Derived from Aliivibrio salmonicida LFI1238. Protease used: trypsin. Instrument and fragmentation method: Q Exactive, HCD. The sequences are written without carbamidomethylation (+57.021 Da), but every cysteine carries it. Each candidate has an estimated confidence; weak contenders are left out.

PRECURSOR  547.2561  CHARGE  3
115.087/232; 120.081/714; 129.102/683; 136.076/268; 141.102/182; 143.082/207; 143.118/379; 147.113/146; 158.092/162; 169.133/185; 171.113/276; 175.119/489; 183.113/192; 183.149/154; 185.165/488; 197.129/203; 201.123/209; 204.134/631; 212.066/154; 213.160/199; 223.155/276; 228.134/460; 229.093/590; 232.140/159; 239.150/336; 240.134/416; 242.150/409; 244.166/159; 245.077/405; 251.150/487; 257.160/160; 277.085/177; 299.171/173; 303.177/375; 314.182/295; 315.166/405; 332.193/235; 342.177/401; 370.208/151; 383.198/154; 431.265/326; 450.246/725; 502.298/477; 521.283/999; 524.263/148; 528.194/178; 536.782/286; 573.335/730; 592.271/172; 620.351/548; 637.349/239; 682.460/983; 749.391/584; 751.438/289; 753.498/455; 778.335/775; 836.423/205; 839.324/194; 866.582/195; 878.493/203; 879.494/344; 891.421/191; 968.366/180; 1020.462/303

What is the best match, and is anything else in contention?
AAEM[Oxidation]SFADEVAAVQKG
Confidence in the match: 0.90

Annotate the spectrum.
a2 115.09, immonium F 120.08, b2 143.08, y2 204.13, y3-H2O 314.18, y3-NH3 315.17, y3 332.19, y4 431.27, y5 502.30, y6 573.34, b8 839.32, b9 968.37
Looks chimeric with: HLPEDEGIEVAFAGR [z=3] - y1 175.12, y2 232.14, b2 251.15, y3 303.18, y4 450.25, y5 521.28, b5 592.27, y6 620.35, y7 749.39, b7 778.34, b8 891.42, b9 1020.46